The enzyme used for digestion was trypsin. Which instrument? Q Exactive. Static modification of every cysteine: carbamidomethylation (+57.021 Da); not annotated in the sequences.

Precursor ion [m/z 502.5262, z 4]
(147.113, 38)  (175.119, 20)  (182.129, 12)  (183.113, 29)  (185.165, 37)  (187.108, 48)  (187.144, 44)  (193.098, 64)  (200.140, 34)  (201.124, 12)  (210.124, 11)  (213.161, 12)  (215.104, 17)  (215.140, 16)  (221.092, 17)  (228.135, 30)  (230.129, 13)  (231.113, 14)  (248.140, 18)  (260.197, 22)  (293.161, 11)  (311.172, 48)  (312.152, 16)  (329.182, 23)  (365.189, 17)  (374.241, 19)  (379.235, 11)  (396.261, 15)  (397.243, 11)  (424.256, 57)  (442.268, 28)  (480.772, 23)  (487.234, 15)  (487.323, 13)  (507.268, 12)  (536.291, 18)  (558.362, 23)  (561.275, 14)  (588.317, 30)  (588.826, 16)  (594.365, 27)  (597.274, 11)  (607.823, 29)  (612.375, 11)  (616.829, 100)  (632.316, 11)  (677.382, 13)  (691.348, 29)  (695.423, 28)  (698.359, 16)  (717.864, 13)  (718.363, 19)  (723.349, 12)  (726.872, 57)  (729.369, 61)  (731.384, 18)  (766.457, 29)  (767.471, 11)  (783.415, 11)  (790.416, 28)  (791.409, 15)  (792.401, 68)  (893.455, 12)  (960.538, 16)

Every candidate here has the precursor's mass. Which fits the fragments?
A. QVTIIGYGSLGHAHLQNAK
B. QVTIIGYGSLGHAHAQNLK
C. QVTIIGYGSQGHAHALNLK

C. Matches among the b and y ions: 11 for A, 13 for B and 18 for C.

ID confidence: 99%
Marked peaks: 616.829 is y12^2, 193.098 is internal GY-CO, 726.872 is y14^2, 424.256 is b4-H2O, 311.172 is b3-H2O, 187.144 is internal TI-CO, 147.113 is y1, 200.140 is a2, 228.135 is b2, 588.317 is y11^2, 607.823 is y12-H2O^2, 183.113 is internal VT-H2O, 766.457 is y7, 695.423 is y6, 442.268 is b4, 594.365 is b6-H2O, 329.182 is b3, 480.772 is y9^2, 558.362 is y5, 260.197 is y2, 718.363 is y14-NH3^2, 374.241 is y3, 536.291 is y10-NH3^2, 221.092 is internal GY, 312.152 is b3-NH3, 215.140 is internal TI, 960.538 is y9, 698.359 is y13^2, 717.864 is y14-H2O^2, 487.323 is y4, 201.124 is internal VT, 210.124 is b2-H2O, 612.375 is b6, 783.415 is y15^2